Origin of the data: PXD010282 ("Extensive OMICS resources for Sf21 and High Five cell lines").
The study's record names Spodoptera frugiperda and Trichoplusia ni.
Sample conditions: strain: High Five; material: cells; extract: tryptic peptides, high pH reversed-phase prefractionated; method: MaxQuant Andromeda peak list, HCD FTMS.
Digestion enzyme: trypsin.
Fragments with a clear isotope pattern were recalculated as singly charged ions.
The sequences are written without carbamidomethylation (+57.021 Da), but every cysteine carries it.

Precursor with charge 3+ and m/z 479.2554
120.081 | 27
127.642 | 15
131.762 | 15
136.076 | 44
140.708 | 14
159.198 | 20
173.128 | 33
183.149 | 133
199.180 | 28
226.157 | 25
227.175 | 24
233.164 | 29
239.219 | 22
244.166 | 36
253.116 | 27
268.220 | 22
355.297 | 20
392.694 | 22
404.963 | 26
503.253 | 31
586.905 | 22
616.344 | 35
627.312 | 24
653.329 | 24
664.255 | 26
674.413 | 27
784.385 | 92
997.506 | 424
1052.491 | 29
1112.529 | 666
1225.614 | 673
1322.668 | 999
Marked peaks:
784.385  y6
392.694  y6(2+)
997.506  y8
1112.529  y9
1225.614  y10
1322.668  y11
653.329  y11-NH3(2+)
183.149  a2
120.081  immonium F
Possible sequences: {"IPLDGRPMFFSR": "90%"}
PTMs: none
Chemical formula: C66H102N18O16S
Calculated mass: 1434.7442 Da
Precursor error: +0.1 ppm
Intensity explained: 84%
Cleavages seen: 5 of 11
Organism: Trichoplusia ni
Measured neutral mass: 1434.744 Da
Order not fixed by the main ion series: G5-R6, P7-R12